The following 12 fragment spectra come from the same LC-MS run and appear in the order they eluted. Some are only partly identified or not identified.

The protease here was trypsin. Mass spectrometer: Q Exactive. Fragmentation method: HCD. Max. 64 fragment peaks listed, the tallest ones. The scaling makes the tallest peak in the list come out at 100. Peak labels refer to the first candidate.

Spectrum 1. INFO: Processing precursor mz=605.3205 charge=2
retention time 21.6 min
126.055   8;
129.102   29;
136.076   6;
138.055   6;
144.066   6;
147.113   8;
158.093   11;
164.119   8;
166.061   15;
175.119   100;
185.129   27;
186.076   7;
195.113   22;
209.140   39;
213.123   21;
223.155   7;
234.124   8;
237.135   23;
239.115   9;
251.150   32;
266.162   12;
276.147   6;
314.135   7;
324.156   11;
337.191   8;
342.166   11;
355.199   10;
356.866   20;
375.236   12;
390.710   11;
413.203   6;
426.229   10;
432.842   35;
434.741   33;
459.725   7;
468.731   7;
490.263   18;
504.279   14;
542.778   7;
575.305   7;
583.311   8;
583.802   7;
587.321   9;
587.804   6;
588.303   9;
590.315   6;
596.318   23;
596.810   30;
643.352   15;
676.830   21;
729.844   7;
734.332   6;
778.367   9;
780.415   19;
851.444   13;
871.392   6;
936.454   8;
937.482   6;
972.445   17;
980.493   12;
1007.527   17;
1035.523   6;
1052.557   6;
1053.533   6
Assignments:
* 158.093 = y1-17
* 175.119 = y1
* 185.129 = a2
* 195.113 = b2-18
* 213.123 = b2
* 324.156 = b3-18
* 342.166 = b3
* 375.236 = y3
* 390.710 = y6-17(2+)
* 413.203 = b4
* 426.229 = y7-17(2+)
* 434.741 = y7(2+)
* 459.725 = b8-18(2+)
* 468.731 = b8(2+)
* 504.279 = y4
* 542.778 = y9(2+)
* 596.318 = parent-18(2+)
* 596.810 = parent-17(2+)
* 643.352 = y5-17
* 780.415 = y6-17
* 851.444 = y7-17
* 936.454 = b8
* 980.493 = y8-17
* 1007.527 = a9
* 1035.523 = b9
Proposed peptide: [+26.0157]-VSEAHRETVR (0.90)
Calculated mass: 1208.6262 Da; Cleavages seen: 8 of 9

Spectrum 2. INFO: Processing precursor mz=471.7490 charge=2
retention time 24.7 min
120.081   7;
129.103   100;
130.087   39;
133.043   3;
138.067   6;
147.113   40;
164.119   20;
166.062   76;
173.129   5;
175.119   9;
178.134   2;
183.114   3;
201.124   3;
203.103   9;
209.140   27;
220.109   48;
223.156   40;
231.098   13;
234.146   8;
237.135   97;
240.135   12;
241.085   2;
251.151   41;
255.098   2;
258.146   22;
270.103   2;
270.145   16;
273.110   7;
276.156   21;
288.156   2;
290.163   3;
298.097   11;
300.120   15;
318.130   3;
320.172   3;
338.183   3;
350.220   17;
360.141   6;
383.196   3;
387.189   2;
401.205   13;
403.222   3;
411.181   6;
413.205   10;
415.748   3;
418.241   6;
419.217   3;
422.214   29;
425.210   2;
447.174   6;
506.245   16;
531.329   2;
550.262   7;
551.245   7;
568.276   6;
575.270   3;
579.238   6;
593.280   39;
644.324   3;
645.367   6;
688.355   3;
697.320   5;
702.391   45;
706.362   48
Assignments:
* 129.103 = y1-18
* 130.087 = y1-17
* 147.113 = y1
* 173.129 = LS-28 internal
* 183.114 = LS-18 internal
* 201.124 = LS internal
* 203.103 = SE[+14.0157]-28 internal
* 209.140 = a2
* 223.156 = HL-28 internal
* 231.098 = SE[+14.0157] internal
* 237.135 = b2
* 251.151 = HL internal
* 255.098 = E[+14.0157]E-18 internal
* 258.146 = y2-18
* 270.145 = LSS-18 internal
* 273.110 = E[+14.0157]E internal
* 276.156 = y2
* 288.156 = LSS internal
* 300.120 = SSE[+14.0157]-18 internal
* 318.130 = SSE[+14.0157] internal
* 320.172 = HLS-18 internal
* 338.183 = HLS internal
* 350.220 = b3
* 360.141 = SE[+14.0157]E internal
* 401.205 = y3-18
* 413.205 = y7-18(2+)
* 419.217 = y3
* 422.214 = y7(2+)
* 447.174 = SSE[+14.0157]E internal
* 506.245 = y4
* 575.270 = y5-18
* 593.280 = y5
* 688.355 = y6-18
* 706.362 = y6
Proposed peptide: VHLSSE[+14.0157]EK (0.90)
Calculated mass: 941.4818 Da; Cleavages seen: 7 of 7

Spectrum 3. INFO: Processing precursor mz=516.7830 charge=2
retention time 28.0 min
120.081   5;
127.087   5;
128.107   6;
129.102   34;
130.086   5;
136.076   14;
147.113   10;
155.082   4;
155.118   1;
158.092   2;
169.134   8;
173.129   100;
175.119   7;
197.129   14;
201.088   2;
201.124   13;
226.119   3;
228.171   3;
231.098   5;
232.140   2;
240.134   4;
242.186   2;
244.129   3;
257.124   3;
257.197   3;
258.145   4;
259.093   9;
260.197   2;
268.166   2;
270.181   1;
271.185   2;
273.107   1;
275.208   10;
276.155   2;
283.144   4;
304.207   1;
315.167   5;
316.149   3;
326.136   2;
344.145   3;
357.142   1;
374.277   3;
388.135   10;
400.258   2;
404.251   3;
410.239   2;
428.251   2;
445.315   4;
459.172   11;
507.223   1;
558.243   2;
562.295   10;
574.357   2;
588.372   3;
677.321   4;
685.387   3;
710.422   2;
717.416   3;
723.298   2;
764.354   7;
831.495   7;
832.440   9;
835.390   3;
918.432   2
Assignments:
* 129.102 = y1-18
* 130.086 = y1-17
* 147.113 = y1
* 173.129 = a2
* 201.124 = b2
* 257.197 = y2-18
* 275.208 = y2
* 316.149 = b3
* 326.136 = E[+14.0157]EA-18 internal
* 344.145 = E[+14.0157]EA internal
* 374.277 = y3
* 388.135 = DE[+14.0157]E internal
* 428.251 = EAVK internal
* 445.315 = y4
* 459.172 = DE[+14.0157]EA internal
* 574.357 = y5
* 717.416 = y6
* 832.440 = y7
Proposed peptide: SLDE[+14.0157]EAVKK (0.50) or SLDEE[+14.0157]AVKK (0.40)
Same sequence; the site is what is uncertain.

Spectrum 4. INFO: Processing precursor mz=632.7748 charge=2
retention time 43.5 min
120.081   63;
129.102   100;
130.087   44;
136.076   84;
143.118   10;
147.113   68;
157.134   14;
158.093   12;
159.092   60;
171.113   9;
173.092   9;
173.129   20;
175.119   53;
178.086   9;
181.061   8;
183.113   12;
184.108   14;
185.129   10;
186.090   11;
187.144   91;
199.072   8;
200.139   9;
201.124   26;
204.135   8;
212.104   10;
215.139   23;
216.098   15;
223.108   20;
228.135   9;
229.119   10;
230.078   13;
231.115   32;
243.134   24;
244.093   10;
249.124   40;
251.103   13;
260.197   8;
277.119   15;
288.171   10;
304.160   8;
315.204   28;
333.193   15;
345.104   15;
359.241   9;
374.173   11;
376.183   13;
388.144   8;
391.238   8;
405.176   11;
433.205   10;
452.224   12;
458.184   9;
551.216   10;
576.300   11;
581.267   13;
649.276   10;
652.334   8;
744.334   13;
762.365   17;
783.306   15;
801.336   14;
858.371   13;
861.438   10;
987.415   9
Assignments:
* 129.102 = y1-18
* 130.087 = y1-17
* 136.076 = immonium Y
* 147.113 = y1
* 159.092 = immonium W
* 184.108 = a2
* 212.104 = b2
* 333.193 = y2
* 551.216 = b5
* 783.306 = b7-18
Proposed peptide: [+26.0157]-NADHSYSMWK (0.35) or anything else (0.65)

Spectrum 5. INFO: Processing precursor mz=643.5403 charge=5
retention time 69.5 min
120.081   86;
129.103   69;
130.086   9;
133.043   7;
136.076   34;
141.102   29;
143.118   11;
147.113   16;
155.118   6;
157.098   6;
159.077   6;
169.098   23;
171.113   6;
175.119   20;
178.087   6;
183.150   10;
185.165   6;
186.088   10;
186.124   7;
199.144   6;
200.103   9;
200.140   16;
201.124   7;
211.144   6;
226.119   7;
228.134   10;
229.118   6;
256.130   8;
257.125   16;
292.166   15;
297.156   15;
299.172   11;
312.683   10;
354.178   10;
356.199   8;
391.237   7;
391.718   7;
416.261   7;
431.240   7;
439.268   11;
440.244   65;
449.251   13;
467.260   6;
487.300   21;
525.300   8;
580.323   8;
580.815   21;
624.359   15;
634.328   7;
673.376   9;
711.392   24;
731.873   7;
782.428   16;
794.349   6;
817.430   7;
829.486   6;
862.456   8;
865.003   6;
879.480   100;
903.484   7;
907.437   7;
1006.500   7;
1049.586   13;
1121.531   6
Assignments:
* 120.081 = immonium F
* 133.043 = immonium C(cam)
* 136.076 = immonium Y
* 141.102 = PA-28 internal
* 143.118 = LG-28 internal
* 159.077 = AS internal
* 169.098 = PA internal
* 171.113 = LG internal
* 175.119 = y1
* 183.150 = LP-28 internal
* 186.088 = QG internal
* 200.103 = AQ internal
* 200.140 = NL-28 internal
* 201.124 = VE-28 internal
* 211.144 = LP internal
* 228.134 = NL internal
* 229.118 = VE internal
* 256.130 = SPA internal
* 257.125 = AQG internal
* 292.166 = b2
* 297.156 = PAQ internal
* 299.172 = QGL internal
* 312.683 = y5(2+)
* 354.178 = PAQG internal
* 356.199 = y6(2+)
* 391.237 = b3
* 391.718 = y7(2+)
* 416.261 = y3
* 431.240 = y8-18(2+)
* 440.244 = y8(2+)
* 449.251 = y13(3+)
* 467.260 = PAQGL internal
* 487.300 = y4
* 525.300 = y10(2+)
* 580.323 = y11-18(2+)
* 580.815 = y11-17(2+)
* 624.359 = y5
* 673.376 = y13(2+)
* 711.392 = y6
* 731.873 = b12(2+)
* 782.428 = y7
* 794.349 = b6
* 862.456 = y8-17
* 879.480 = y8
* 907.437 = b7
* 1006.500 = b8
* 1049.586 = y10
* 1121.531 = b9
Proposed peptide: YKVENC[+57.0215]LVN[+0.9840]KVNLGFSPAQGLPASHAQLR with an M+2 precursor (0.75) or YKVENC[+57.0215]LVNKVN[+0.9840]LGFSPAQGLPASHAQLR with an M+2 precursor (0.10)

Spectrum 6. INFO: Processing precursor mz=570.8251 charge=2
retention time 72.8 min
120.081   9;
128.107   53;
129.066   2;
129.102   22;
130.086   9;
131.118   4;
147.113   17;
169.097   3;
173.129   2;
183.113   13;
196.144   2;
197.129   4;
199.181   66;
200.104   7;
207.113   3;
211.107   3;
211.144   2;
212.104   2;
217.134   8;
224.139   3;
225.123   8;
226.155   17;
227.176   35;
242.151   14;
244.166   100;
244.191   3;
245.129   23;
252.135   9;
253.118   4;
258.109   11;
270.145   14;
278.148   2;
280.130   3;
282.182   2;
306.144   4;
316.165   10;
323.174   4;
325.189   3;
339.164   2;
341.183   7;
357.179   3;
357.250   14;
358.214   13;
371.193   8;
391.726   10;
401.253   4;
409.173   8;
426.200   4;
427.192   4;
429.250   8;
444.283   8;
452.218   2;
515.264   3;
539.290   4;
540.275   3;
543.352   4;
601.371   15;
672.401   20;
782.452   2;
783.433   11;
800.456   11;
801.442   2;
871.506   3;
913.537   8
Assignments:
* 120.081 = immonium F
* 128.107 = a1
* 129.102 = y1-18
* 130.086 = y1-17
* 147.113 = y1
* 169.097 = AP internal
* 200.104 = AQ internal
* 211.144 = LP internal
* 217.134 = PF-28 internal
* 226.155 = y2-18
* 242.151 = a2
* 244.166 = y2
* 245.129 = PF internal
* 252.135 = b2-18
* 253.118 = b2-17
* 270.145 = b2
* 316.165 = APF internal
* 323.174 = b3-18
* 341.183 = b3
* 357.250 = y3
* 358.214 = PFL internal
* 429.250 = APFL internal
* 452.218 = b4-17
* 540.275 = b5
* 601.371 = y5
* 672.401 = y6
* 783.433 = y7-17
* 871.506 = y8
Proposed peptide: [+42.0106]-LNAQAPFLPK (0.80) or anything else (0.20)

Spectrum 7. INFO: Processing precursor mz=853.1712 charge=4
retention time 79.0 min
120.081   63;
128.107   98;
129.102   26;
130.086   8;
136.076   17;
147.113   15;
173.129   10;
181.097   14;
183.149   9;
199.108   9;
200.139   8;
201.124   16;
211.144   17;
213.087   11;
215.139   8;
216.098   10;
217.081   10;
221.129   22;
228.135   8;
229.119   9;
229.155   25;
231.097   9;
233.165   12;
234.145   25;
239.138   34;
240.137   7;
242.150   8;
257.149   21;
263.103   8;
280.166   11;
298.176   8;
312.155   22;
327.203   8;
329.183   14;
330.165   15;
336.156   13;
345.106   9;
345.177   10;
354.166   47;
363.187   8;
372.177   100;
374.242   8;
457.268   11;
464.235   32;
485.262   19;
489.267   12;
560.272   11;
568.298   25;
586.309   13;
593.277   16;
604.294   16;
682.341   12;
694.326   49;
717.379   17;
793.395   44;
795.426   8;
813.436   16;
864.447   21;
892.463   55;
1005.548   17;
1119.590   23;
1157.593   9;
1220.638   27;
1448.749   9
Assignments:
* 120.081 = b2-18(2+)
* 129.102 = y1-18
* 130.086 = y1-17
* 136.076 = immonium Y
* 147.113 = y1
* 240.137 = b2-17
* 374.242 = y3
* 489.267 = y4
* 604.294 = y5
* 717.379 = y6
* 864.447 = y7
Proposed peptide: QKDVDKEFYLFPTVFDENESLFLDDNIK with an M+1 precursor (0.60) or anything else (0.40)

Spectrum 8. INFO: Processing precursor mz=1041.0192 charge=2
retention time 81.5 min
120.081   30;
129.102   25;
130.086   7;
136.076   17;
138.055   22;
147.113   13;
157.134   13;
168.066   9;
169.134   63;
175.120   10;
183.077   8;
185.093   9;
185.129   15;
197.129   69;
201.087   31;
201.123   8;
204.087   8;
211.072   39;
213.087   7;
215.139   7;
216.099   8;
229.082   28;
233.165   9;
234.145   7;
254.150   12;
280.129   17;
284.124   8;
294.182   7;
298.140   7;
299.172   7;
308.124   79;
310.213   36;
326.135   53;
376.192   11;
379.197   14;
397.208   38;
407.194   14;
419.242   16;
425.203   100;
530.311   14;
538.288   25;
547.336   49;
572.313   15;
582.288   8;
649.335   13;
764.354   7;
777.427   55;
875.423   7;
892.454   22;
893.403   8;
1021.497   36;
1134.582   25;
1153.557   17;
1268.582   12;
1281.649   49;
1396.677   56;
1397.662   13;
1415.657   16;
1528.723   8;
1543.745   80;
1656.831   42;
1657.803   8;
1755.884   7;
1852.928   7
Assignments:
* 120.081 = immonium F
* 129.102 = y1-18
* 130.086 = y1-17
* 147.113 = y1
* 169.134 = PV-28 internal
* 185.093 = SP internal
* 197.129 = PV internal
* 201.087 = a2
* 211.072 = b2-18
* 229.082 = b2
* 298.140 = a3
* 308.124 = b3-18
* 310.213 = PVL internal
* 326.135 = b3
* 397.208 = a4
* 407.194 = b4-18
* 425.203 = b4
* 530.311 = y4-17
* 538.288 = b5
* 547.336 = y4
* 572.313 = PVLFD internal
* 777.427 = y6
* 875.423 = y7-17
* 892.454 = y7
* 1021.497 = y8
* 1134.582 = y9
* 1281.649 = y10
* 1396.677 = y11
* 1543.745 = y12
* 1656.831 = y13
* 1755.884 = y14
Proposed peptide: [+26.0157]-DSPVLFDFIEDTEPFRK (0.90)
Calculated mass: 2080.0153 Da; Cleavages seen: 12 of 16

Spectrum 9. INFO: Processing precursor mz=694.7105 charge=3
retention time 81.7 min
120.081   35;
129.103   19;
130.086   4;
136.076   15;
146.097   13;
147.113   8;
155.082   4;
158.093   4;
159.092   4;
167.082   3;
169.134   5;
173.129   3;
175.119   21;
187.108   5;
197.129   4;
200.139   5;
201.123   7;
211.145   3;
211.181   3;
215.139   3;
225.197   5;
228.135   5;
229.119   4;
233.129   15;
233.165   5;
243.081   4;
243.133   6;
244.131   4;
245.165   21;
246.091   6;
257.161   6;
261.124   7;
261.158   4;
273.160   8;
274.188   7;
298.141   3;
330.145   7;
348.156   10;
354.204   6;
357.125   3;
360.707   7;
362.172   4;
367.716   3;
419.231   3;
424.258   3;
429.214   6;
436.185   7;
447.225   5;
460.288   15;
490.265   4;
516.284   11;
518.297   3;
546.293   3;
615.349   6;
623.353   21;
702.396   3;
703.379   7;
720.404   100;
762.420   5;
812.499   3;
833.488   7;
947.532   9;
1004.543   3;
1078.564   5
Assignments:
* 120.081 = immonium F
* 136.076 = immonium Y
* 158.093 = y1-17
* 175.119 = y1
* 187.108 = SV internal
* 200.139 = NI-28 internal
* 211.145 = IP internal
* 215.139 = LE-28 internal
* 228.135 = NI internal
* 233.129 = PY-28 internal
* 233.165 = FL-28 internal
* 243.133 = LE internal
* 244.131 = KD internal
* 245.165 = a2
* 246.091 = MN internal
* 257.161 = y2-17
* 261.124 = PY internal
* 261.158 = FL internal
* 273.160 = b2
* 274.188 = y2
* 330.145 = PYS-18 internal
* 348.156 = PYS internal
* 360.707 = y6(2+)
* 362.172 = DVF internal
* 447.225 = PYSV internal
* 460.288 = y4
* 490.265 = FKDV internal
* 516.284 = b4
* 546.293 = PYSVV internal
* 615.349 = b5
* 623.353 = y5
* 702.396 = y6-18
* 703.379 = y6-17
* 720.404 = y6
* 762.420 = b6
* 833.488 = y7
* 947.532 = y8
* 1004.543 = b8
* 1078.564 = y9
Proposed peptide: [+26.0157]-VFKDVFLEMNIPYSVVR (0.90)
Calculated mass: 2081.1020 Da; Cleavages seen: 12 of 16

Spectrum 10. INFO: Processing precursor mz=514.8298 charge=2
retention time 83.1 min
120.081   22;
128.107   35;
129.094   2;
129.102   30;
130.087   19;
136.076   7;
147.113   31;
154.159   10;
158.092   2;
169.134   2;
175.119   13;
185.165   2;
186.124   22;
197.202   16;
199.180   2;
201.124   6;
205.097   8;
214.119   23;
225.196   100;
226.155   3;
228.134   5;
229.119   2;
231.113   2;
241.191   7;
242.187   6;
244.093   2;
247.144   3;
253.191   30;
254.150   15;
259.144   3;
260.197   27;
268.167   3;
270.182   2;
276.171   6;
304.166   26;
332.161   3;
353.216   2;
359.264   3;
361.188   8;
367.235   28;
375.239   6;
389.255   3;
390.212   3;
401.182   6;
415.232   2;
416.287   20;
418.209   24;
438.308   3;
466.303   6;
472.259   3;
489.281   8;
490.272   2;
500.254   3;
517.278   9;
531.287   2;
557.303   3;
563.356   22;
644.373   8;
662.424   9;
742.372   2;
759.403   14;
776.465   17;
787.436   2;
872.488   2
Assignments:
* 120.081 = immonium F
* 129.102 = y1-18
* 130.087 = y1-17
* 147.113 = y1
* 186.124 = NV-28 internal
* 205.097 = FG internal
* 214.119 = NV internal
* 225.196 = a2
* 228.134 = LN internal
* 242.187 = y2-18
* 247.144 = VF internal
* 253.191 = b2
* 260.197 = y2
* 270.182 = GVI internal
* 304.166 = VFG internal
* 359.264 = y3
* 361.188 = NVF internal
* 367.235 = b3
* 416.287 = y4
* 418.209 = NVFG internal
* 438.308 = a4
* 466.303 = b4
* 563.356 = y5
* 662.424 = y6
* 776.465 = y7
Proposed peptide: [+26.0157]-ILNVFGVIK (0.90)
Calculated mass: 1027.6430 Da; Cleavages seen: 7 of 8

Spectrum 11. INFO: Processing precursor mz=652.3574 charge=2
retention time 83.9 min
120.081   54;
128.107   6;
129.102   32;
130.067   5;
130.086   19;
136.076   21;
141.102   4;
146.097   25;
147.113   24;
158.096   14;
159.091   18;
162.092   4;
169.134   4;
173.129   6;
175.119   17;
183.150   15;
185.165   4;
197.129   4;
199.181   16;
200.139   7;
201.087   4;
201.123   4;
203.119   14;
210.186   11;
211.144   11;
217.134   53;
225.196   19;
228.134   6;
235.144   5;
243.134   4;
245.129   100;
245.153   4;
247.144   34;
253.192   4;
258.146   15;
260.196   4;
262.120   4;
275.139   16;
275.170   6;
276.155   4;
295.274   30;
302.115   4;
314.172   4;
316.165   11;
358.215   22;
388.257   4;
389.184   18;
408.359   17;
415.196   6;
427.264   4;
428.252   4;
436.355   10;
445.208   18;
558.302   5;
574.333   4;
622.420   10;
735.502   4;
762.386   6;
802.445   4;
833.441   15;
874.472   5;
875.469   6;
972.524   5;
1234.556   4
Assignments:
* 120.081 = immonium F
* 129.102 = y1-18
* 130.086 = y1-17
* 147.113 = y1
* 159.091 = immonium W
* 247.144 = a2
* 258.146 = y2-17
* 275.139 = b2
* 275.170 = y2
* 388.257 = y3
* 389.184 = b3
* 415.196 = LDW internal
* 574.333 = y4
* 802.445 = y6
Proposed peptide: [+26.0157]-TFNILDWIQK (0.90)
Calculated mass: 1302.6972 Da; Cleavages seen: 7 of 9

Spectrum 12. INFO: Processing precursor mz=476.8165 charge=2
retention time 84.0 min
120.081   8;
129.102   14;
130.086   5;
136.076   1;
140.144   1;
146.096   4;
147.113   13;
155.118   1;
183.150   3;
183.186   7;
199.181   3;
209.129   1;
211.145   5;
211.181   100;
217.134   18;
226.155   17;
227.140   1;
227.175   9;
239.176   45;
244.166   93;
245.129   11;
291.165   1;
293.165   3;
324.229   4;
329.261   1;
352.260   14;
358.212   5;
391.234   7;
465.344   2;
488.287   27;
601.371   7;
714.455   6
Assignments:
* 120.081 = immonium F
* 129.102 = y1-18
* 130.086 = y1-17
* 147.113 = y1
* 183.150 = LP-28 internal
* 199.181 = IL-28 internal
* 211.145 = LP internal
* 211.181 = a2
* 217.134 = PF-28 internal
* 226.155 = y2-18
* 227.140 = y2-17
* 227.175 = IL internal
* 239.176 = b2
* 244.166 = y2
* 245.129 = PF internal
* 324.229 = ILP internal
* 352.260 = b3
* 358.212 = LPF internal
* 391.234 = y3
* 465.344 = b4
* 488.287 = y4
* 601.371 = y5
* 714.455 = y6
Proposed peptide: [+26.0157]-LVILPFPK (0.90)
Calculated mass: 951.6157 Da; Cleavages seen: 6 of 7